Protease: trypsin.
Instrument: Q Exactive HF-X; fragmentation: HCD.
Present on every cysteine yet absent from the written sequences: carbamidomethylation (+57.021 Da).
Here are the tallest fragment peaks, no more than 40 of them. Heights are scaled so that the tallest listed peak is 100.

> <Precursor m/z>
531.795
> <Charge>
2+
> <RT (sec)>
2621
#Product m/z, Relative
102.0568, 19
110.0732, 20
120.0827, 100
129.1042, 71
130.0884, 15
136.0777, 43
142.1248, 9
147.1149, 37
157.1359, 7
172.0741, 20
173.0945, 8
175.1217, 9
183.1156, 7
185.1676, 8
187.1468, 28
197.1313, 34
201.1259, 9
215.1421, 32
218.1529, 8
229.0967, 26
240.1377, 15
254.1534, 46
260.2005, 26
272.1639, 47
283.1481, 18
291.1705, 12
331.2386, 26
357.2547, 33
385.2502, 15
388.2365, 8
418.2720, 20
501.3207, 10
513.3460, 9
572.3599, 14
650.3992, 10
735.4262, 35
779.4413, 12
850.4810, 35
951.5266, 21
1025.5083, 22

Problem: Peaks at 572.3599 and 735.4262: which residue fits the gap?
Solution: Taking the difference yields 163.0663, in agreement with tyrosine (Y), residue mass 163.0633.

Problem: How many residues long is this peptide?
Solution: Length: 11 residues.

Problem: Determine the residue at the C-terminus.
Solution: Arginine, i.e. R.

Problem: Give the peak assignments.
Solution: 136.0777: immonium Y | 172.0741: b2+ | 175.1217: y1+ | 229.0967: b3+ | 388.2365: y4+ | 501.3207: y5+ | 572.3599: y6+ | 735.4262: y7+

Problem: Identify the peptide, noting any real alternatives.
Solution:
  NGGVYALVGGR	very strong, 99%

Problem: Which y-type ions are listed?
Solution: y1, y4, y5, y6 and y7.